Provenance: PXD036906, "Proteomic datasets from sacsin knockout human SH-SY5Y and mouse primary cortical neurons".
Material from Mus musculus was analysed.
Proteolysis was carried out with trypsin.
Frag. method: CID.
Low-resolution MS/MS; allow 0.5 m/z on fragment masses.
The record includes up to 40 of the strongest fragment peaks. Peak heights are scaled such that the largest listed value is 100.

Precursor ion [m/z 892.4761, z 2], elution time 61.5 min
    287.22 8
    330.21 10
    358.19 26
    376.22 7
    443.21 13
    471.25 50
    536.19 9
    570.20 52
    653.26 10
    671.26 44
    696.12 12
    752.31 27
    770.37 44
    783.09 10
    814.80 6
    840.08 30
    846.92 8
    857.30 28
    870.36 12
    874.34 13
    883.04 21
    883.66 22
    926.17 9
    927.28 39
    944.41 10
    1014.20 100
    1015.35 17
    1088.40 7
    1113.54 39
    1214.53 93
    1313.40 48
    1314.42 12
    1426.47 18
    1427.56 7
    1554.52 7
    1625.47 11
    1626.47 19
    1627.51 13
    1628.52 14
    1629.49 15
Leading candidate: [TMT6plex]-GAIVTVSSGSC[Carbamidomethyl]C[Carbamidomethyl]K[TMT6plex], probability 99%
Mods: a TMT 6/10/11-plex tag on the N-terminus, carbamidomethylation on C11, carbamidomethylation on C12 and a TMT 6/10/11-plex tag on K13
Molecular formula: C68[13C]8H132N18[15N]2O24S2
Calculated monoisotopic mass: 1782.9374 Da
Error: +0.1 ppm
Share of listed intensity explained: 84%
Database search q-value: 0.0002
Protein: Inactive hydroxysteroid dehydrogenase-like protein 1 (Hsdl1, Q8BTX9)
Location: 198-210
Taxon: Mus musculus
Neutral mass: 1782.938 Da
What each peak is:
ion	m/z
y1	376.22
y2	536.19
y3	696.12
y4	783.09
y5	840.08
y6	927.28
y7	1014.20
y8	1113.54
y9	1214.53
y10	1313.40
y11	1426.47
b1	287.22
b3	471.25
b4	570.20
b5	671.26
b6	770.37
b7	857.30
b8	944.41
b10	1088.40
b5-H2O	653.26
b6-H2O	752.31
a2	330.21
a3	443.21
b2 or y1-H2O	358.19
precursor-H2O^2+	883.66
y7 M+1	1015.35
y10 M+1	1314.42
y11 M+1	1427.56